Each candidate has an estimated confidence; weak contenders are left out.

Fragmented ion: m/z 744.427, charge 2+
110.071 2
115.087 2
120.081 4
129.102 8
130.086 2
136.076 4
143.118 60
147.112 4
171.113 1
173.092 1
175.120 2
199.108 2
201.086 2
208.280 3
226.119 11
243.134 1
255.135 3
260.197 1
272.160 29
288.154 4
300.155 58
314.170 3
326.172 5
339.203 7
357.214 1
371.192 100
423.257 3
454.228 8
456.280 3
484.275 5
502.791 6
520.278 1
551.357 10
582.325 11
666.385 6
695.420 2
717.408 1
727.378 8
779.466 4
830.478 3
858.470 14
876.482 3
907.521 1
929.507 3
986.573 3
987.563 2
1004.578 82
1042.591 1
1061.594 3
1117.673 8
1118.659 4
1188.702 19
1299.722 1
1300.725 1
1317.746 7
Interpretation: [Carbamidomethyl]-IEAIPQIDKYLK - highly likely
Formula: C69H114N16O20 | Calculated mass: 1486.8395 Da | Explained intensity: 87% | Protein match: Glutathione S-transferase class-mu 26 kDa isozyme (P08515) | Observed mass: 1486.839 Da | Order taken from the database: none
Peaks accounted for: 147.11 y1 | 260.20 y2 | 423.26 y3 | 551.36 y4 | 666.39 y5 | 779.47 y6 | 907.52 y7 | 1004.58 y8 | 502.79 y8++ | 1117.67 y9 | 1188.70 y10 | 1317.75 y11 | 171.11 b1 | 300.16 b2 | 371.19 b3 | 484.28 b4 | 129.10 y1-H2O | 130.09 y1-NH3 | 986.57 y8-H2O | 987.56 y8-NH3 | 1299.72 y11-H2O | 1300.73 y11-NH3 | 143.12 a1 | 272.16 a2 | 456.28 a4 | 173.09 internal EA-CO | 201.09 internal EA | 226.12 internal PQ | 314.17 internal EAI | 339.20 internal IPQ | 357.21 internal IDK | 454.23 internal PQID | 520.28 internal IDKY | 582.33 internal PQIDK | 136.08 Imm-Y

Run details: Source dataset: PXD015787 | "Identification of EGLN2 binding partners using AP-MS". The sample material stems from Homo sapiens. Sample details: material: cell lysate GST pull-down; extract: GST affinity purification, tryptic peptides. Enzyme: trypsin. The fragmentation method was HCD, and the measurements were made on Q Exactive.